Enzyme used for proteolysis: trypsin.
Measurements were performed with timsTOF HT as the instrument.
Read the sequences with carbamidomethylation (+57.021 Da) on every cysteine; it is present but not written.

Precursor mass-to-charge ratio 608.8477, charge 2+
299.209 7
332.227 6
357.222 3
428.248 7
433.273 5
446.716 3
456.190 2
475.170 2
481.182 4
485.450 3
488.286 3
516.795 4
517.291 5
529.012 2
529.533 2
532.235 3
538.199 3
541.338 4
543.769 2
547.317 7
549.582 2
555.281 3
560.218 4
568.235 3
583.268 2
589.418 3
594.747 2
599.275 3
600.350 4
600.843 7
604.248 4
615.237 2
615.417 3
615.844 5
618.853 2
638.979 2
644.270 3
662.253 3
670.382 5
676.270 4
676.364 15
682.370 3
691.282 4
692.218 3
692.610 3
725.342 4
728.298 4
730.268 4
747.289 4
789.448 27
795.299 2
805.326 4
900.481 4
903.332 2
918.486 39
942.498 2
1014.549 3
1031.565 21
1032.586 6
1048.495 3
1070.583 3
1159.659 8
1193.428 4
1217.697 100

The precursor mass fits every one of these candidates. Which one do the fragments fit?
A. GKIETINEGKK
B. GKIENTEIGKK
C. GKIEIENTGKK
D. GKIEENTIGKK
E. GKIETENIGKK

Answer: C (GKIEIENTGKK).

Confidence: almost certain
Labelled peaks: 332.227 -> y3, 433.273 -> y4, 547.317 -> y5, 676.364 -> y6, 789.448 -> y7, 918.486 -> y8, 1031.565 -> y9, 1159.659 -> y10, 299.209 -> b3, 428.248 -> b4, 541.338 -> b5, 670.382 -> b6, 942.498 -> b9, 1070.583 -> b10, 900.481 -> y8-18, 1014.549 -> y9-17